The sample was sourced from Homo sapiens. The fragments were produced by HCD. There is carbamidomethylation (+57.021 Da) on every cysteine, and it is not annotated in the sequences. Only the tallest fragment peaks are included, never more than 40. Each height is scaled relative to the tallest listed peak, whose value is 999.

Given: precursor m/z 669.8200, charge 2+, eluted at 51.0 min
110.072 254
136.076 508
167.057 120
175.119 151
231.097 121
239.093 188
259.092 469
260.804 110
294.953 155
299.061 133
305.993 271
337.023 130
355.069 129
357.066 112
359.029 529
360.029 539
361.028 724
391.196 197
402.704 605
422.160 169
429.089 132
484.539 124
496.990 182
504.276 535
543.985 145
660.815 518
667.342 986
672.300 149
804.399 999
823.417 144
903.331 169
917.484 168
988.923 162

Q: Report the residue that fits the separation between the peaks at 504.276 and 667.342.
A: Observed difference: 163.066. Matching residue: tyrosine (Y). Residue mass: 163.063.

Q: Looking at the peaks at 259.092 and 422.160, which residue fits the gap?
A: The gap comes to 163.068. The residue that fits is tyrosine (Y), residue mass 163.063.

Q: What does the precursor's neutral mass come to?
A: A neutral mass of 1337.625 Da follows from (m/z − 1.00728) × 2.

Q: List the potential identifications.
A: EEYLHYLSER, 99%

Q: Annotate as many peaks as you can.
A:
110.072 imm. H
136.076 imm. Y
175.119 y1
231.097 a2
259.092 b2
391.196 y3
402.704 y6 2+
422.160 b3
504.276 y4
660.815 precursor-H2O 2+
667.342 y5
672.300 b5
804.399 y6
917.484 y7